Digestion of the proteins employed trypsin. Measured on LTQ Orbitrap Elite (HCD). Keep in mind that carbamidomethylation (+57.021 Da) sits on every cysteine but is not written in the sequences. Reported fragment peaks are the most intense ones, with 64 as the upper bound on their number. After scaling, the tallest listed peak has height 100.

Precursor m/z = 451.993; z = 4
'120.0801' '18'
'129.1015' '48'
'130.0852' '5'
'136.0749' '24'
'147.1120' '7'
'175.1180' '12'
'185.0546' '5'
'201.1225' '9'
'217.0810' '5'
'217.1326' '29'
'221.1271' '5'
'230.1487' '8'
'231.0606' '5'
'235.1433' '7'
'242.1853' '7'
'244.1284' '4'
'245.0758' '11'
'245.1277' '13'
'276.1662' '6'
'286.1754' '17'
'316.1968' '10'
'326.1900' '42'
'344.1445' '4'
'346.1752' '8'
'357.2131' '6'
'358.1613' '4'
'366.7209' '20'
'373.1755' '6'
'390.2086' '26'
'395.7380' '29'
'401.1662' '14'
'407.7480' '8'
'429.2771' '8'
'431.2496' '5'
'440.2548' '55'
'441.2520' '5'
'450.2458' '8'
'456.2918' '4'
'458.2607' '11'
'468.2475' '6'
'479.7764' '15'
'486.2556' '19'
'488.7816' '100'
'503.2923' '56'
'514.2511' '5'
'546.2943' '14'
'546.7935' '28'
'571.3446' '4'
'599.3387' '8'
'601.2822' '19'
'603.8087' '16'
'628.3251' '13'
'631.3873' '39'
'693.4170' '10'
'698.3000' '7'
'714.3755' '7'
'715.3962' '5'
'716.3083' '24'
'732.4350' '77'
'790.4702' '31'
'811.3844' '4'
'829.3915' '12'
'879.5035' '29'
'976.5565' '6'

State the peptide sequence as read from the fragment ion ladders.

The precursor at m/z 451.993, charge 4+, has a neutral mass of 1803.943 Da.

y ladder (C-terminus first), start = water + proton (19.018):
y1 175.1180: +156.1002 = R
y2 276.1662: +101.0482 = T
y3 390.2086: +114.0424 = N
y4 503.2923: +113.0837 = L/I
y5 631.3873: +128.0950 = K
y6 732.4350: +101.0477 = T
y7 879.5035: +147.0685 = F
y8 976.5565: +97.0530 = P
Interval from the last y ion to the full peptide (MH+): 828.39 = a stretch of undetermined residues

With a proton (1.007) as the starting point, the b ladder from the N-terminus reads:
b2 242.1853: +241.1780 = maybe K + L/I; order not shown
b3 357.2131: +115.0278 = D
b4 486.2556: +129.0425 = E
b5 599.3387: +113.0831 = L/I
b7 829.3915: +230.0528 = tentatively D + D

Partial sequence: <gap 241.1780>DEL<gap 230.0528>PFTKLNTR. Any L could be I.

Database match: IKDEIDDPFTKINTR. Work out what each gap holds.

241.1780 Da is IK, whose residues add up to 241.179.
230.0528 Da is DD, whose residues add up to 230.054.
Its calculated mass is 1803.937 Da, and the precursor gives 1803.943.

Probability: 98%
Annotation:
mz,ion
120.08,immonium F
175.12,y1
217.08,DE-CO internal
217.13,PF-CO internal
230.15,TK internal
231.06,DD internal
242.19,b2
244.13,KD internal
245.08,DE internal
245.13,PF internal
276.17,y2
316.20,y5 2+
326.19,y8 3+
344.14,IDD internal
346.18,PFT internal
357.21,b3
358.16,DEI internal
366.72,y6 2+
390.21,y3
431.25,y7-H2O 2+
440.25,y7 2+
458.26,a4
468.25,b4-H2O
479.78,y8-H2O 2+
486.26,b4
488.78,y8 2+
503.29,y4
546.29,y9 2+
571.34,a5
599.34,b5
603.81,y10 2+
631.39,y5
732.44,y6
811.38,b7-H2O
829.39,b7
879.50,y7
976.56,y8